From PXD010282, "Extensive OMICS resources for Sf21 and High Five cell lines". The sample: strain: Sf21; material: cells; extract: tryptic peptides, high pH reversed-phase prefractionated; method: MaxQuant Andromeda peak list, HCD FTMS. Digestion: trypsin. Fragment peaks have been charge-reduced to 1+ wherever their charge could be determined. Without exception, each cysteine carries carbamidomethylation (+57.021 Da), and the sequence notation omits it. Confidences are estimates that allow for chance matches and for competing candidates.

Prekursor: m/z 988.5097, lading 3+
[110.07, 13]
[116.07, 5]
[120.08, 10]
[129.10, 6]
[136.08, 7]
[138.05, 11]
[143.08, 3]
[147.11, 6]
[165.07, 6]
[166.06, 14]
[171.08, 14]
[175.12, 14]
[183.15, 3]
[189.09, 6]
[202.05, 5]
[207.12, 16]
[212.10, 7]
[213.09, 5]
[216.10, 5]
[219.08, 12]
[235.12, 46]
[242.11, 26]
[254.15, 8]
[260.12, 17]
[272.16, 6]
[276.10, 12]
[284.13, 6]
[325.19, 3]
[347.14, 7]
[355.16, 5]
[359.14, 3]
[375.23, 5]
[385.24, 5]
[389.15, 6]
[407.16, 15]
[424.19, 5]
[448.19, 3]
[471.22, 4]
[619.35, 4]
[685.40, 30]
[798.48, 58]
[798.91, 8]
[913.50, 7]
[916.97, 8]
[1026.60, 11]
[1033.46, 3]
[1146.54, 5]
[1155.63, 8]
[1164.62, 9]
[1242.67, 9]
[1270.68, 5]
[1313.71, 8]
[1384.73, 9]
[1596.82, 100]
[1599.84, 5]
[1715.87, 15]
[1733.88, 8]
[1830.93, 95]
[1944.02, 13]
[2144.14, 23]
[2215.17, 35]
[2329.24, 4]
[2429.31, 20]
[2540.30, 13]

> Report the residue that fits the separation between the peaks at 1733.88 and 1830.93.
Taking the difference yields 97.05, in agreement with proline (P), residue mass 97.05.

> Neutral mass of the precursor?
In daltons, 2962.507, from (m/z − 1.00728) × 3.

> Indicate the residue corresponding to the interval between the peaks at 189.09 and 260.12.
The spacing comes out at 71.03. That corresponds to alanine (A), residue mass 71.04.

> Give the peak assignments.
mz,ion
175.12,y1 +R
375.23,y3 +LS
685.40,y6 +PNV
798.48,y7 +L
913.50,y8 +D
1026.60,y9 +L
1155.63,y10 +E
1242.67,y11 +S
1313.71,y12 +A
1384.73,y13 +A
1596.82,y15 +PD
798.91,y15^2
1733.88,y16 +H
1830.93,y17 +P
1944.02,y18 +L
2144.14,y20 +SL
2215.17,y21 +A
1164.62,y22^2 +L
2429.31,y23 +T
189.09,b2 +ST
260.12,b3 +A
407.16,b4 +M(+15.99)
1715.87,y16-H2O
1270.68,y24-NH3^2
171.08,b2-H2O
242.11,b3-H2O
389.15,b4-H2O
471.22,b5-CH4SO
143.08,int. AA
207.12,int. PH-CO
212.10,int. PN
213.09,int. PD
219.08,int. AM(+15.99)
235.12,int. PH
254.15,int. LAS-H2O
272.16,int. LAS
276.10,int. M(+15.99)Q
284.13,int. PDA
325.19,int. LPN
347.14,int. AM(+15.99)Q
355.16,int. PDAA
385.24,int. LASL
448.19,int. TAM(+15.99)Q
110.07,H immonium

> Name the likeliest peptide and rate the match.
STAM(+15.99)QTLASLLPHPDAASELDLPNVLSR, probability 0.99

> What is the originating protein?
SFRICE_016790 (LOC118277087, A0A2H1WSX9, Spodoptera frugiperda), residues 119 to 146.